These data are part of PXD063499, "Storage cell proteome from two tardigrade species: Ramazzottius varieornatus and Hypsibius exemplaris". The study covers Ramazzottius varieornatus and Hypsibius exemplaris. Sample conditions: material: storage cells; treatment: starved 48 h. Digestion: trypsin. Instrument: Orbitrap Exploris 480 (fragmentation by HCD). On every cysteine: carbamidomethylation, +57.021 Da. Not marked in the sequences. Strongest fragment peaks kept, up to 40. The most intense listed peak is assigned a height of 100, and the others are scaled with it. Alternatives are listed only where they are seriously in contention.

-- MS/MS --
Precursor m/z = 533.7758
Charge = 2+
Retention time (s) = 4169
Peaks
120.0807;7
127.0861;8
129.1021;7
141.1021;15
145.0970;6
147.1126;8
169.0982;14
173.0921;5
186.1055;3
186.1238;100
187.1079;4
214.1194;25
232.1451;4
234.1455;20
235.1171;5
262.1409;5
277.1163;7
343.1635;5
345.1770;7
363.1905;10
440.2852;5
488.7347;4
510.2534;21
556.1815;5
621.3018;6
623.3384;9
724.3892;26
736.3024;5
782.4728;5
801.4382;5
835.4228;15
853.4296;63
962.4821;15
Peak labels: [(147.1126, "y1"), (234.1455, "y2"), (363.1905, "y3"), (510.2534, "y4"), (623.3384, "y5"), (724.3892, "y6"), (853.4296, "y7"), (214.1194, "b2"), (343.1635, "b3"), (129.1021, "y1-H2O"), (345.1770, "y3-H2O"), (835.4228, "y7-H2O"), (186.1238, "a2"), (277.1163, "int FE"), (120.0807, "immonium F")]
Likeliest peptide: NVETLFESK
Conf.: high, 99%
Modified residues: none
Elemental formula: C47H75N11O17
Theoretical neutral mass: 1065.5342 Da
Cleavages seen: 7 of 8
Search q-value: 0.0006
From protein: MICOS complex subunit MIC19 (BV898_09926, A0A1W0WLC0)
Protein positions: 134-142
Protein's organism: Hypsibius exemplaris
Residues the ladder does not order: N1-V2